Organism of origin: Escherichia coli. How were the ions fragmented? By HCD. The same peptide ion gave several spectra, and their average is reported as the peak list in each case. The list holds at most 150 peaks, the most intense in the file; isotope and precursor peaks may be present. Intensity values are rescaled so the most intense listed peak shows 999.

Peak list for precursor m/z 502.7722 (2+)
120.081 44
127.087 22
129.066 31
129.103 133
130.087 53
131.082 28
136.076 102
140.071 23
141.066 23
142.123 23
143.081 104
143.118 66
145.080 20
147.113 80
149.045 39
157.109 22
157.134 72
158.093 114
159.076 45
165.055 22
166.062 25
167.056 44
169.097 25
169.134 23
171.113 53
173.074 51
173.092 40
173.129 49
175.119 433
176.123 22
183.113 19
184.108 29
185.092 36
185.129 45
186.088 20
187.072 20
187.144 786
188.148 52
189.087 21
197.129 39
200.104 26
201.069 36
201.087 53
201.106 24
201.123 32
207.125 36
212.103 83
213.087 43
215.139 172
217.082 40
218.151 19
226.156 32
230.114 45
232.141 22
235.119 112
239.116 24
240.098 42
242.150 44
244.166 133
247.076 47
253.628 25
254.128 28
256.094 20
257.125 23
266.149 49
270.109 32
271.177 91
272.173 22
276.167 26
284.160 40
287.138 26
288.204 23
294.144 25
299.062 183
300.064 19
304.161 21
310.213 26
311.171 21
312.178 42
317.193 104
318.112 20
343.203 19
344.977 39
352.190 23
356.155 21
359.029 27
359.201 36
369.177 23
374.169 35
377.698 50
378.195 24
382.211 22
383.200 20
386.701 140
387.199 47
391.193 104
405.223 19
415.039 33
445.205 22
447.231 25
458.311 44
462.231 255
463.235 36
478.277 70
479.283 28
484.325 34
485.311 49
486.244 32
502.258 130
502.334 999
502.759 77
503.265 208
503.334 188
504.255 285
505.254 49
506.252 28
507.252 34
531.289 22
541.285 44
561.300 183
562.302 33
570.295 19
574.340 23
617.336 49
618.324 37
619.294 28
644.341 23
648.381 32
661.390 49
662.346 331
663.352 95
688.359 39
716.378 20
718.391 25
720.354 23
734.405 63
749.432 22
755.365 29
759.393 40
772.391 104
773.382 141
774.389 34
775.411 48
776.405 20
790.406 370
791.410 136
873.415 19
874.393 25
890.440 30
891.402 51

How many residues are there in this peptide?
It contains 9 residues.

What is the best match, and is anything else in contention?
{"TLQTVASER": 0.99}

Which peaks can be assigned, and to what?
131.082 -> internal AS-CO; 141.066 -> internal AS-H2O; 143.118 -> internal VA-CO; 157.109 -> y1-H2O; 158.093 -> y1-NH3; 159.076 -> internal AS; 171.113 -> internal VA; 173.129 -> internal TV-CO; 175.119 -> y1; 176.123 -> y1 isotope; 183.113 -> internal TV-H2O; 187.144 -> a2; 188.148 -> a2 isotope; 189.087 -> internal SE-CO; 197.129 -> b2-H2O; 201.123 -> internal TV; 212.103 -> internal QT-H2O; 215.139 -> b2; 217.082 -> internal SE; 230.114 -> internal QT; 242.150 -> internal LQ; 287.138 -> y2-NH3; 304.161 -> y2; 343.203 -> internal LQT; 374.169 -> y3-NH3; 386.701 -> y7-H2O++; 387.199 -> y7-H2O++ isotope; 391.193 -> y3; 445.205 -> y4-NH3; 462.231 -> y4; 463.235 -> y4 isotope; 561.300 -> y5; 562.302 -> y5 isotope; 644.341 -> y6-H2O; 662.346 -> y6; 663.352 -> y6 isotope; 772.391 -> y7-H2O; 773.382 -> y7-NH3; 774.389 -> y7-NH3 isotope; 790.406 -> y7; 791.410 -> y7 isotope